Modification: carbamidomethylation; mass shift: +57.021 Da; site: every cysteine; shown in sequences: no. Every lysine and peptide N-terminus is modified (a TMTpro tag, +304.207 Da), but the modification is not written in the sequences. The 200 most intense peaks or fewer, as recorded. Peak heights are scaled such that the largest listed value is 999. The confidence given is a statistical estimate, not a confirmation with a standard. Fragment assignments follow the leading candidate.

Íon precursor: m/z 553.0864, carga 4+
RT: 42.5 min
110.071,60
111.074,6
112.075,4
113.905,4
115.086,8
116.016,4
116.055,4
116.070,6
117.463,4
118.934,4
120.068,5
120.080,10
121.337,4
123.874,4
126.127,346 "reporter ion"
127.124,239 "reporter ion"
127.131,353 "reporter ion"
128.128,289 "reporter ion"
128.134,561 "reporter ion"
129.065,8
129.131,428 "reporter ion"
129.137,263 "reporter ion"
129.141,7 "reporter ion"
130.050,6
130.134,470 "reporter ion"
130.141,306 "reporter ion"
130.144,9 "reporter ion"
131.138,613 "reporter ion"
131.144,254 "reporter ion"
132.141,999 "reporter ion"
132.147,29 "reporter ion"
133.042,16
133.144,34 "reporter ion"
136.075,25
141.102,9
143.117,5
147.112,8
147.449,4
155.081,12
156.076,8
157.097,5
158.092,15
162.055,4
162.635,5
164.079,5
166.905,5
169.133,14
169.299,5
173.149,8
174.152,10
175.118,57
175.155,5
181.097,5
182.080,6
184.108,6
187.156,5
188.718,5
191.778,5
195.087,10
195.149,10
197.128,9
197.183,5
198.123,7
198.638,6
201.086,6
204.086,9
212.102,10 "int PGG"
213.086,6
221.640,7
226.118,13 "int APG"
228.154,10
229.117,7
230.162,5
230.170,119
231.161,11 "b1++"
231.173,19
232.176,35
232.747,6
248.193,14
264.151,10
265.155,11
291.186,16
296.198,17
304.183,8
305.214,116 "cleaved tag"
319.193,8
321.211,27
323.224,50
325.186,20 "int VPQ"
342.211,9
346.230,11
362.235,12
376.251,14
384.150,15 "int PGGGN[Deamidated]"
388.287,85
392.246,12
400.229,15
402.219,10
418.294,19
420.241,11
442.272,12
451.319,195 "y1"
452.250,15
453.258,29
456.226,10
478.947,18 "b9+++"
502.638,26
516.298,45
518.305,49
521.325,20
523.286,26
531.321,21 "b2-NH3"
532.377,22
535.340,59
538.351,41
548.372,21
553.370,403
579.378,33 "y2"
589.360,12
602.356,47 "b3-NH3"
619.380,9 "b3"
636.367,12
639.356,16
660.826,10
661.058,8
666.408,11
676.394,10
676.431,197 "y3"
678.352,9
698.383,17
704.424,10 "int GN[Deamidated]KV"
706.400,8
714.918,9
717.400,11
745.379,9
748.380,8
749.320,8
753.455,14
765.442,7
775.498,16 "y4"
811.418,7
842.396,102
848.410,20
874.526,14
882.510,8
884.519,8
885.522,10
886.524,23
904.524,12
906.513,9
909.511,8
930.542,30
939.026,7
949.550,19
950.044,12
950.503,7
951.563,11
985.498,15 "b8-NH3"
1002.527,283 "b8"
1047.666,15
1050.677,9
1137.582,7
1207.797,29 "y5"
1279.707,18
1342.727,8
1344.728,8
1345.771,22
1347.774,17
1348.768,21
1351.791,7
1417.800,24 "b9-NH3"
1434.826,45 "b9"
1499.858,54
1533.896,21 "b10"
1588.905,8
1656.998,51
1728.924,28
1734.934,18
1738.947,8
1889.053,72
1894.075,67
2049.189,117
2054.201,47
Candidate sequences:
  RSAPGGGN[Deamidated]KVPQK | 0.98
Mods: deamidation on N8
Molecular formula: C78[13C]21H168N22[15N]6O27
Error: +0.2 ppm
Matched intensity: 69%
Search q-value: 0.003
Protein: Nucleophosmin (Npm1, Q61937)
Residues: 142-154

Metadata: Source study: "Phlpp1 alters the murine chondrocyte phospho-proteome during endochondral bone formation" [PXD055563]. Organism(s): Mus musculus. Sample conditions: material: chondrocytes; extract: total protein (unenriched); fraction: 12. The enzyme used for digestion was trypsin. Instrument for these spectra: Orbitrap Fusion Lumos.